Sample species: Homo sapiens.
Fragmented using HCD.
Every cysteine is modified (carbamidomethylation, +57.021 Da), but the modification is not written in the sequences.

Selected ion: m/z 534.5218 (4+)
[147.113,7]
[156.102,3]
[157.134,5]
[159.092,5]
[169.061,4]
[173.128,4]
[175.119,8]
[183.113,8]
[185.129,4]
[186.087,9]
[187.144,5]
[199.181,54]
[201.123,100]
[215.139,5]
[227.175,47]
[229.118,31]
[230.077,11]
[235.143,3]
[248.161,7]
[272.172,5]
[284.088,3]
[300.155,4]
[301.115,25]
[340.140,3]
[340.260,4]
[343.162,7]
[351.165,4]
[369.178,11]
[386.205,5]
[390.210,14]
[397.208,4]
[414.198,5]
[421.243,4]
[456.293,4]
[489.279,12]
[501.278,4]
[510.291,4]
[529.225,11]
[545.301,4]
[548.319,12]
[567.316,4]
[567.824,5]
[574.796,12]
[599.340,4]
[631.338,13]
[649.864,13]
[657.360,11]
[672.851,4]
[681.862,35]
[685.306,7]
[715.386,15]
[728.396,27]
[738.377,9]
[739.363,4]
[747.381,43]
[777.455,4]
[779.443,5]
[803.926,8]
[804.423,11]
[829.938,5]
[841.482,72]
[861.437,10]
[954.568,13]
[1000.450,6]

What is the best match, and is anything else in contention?
DLANDIMTLM[Oxidation]SHTKPYIR
Match probability: 99%

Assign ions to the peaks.
a2 201.123, y12²⁺ 747.381, y11²⁺ 681.862, b2 229.118, int AND 301.115, y12-CH4SO²⁺ 715.386, y11-CH4SO²⁺ 649.864, y10²⁺ 631.338, y9²⁺ 574.796, y4 548.319, y13²⁺+i 804.423, b5 529.225, y14²⁺ 861.437, y12-H2O²⁺ 738.377, y1 175.119, y13²⁺ 803.926, int NDI 343.162, a4 386.205, b4 414.198, b3 300.155, y6 777.455, y10-CH4SO²⁺ 599.340, y11-H2O²⁺ 672.851, y8²⁺ 501.278

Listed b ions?
b2, b3, b4 and b5.

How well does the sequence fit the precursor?
With a calculated m/z of 534.5211, the error comes to +1.4 ppm.

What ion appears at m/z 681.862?
The ion at m/z 681.862 is y11²⁺, corresponding to the last 11 residues (TLMSHTKPYIR), charge 2+.

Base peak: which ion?
That peak, m/z 201.123, is a2: the first 2 residues (DL), charge 1+, minus CO.